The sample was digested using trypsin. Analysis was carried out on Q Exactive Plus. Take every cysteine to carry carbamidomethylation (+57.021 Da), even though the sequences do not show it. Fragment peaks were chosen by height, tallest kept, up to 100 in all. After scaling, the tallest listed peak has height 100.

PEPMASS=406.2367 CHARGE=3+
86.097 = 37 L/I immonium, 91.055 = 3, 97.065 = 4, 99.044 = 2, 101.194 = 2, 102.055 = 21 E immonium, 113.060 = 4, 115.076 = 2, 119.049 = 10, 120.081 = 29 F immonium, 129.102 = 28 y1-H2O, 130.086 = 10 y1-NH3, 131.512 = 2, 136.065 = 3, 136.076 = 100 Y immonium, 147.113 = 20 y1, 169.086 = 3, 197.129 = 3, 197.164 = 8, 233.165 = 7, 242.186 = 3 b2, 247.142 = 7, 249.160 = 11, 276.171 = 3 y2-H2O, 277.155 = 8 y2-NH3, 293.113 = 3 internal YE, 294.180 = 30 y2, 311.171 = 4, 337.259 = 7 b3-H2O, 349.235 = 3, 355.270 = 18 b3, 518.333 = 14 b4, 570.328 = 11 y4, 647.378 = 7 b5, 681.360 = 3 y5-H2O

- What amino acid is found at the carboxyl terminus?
  Lysine, symbol K.

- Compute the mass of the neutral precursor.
  A neutral mass of 1215.688 Da follows from (m/z − 1.00728) × 3.

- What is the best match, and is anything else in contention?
  KLIYEYLFK
Reliability: 99%
Could also be: none

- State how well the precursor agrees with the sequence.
  With a calculated m/z of 406.2374, the error comes to -1.7 ppm.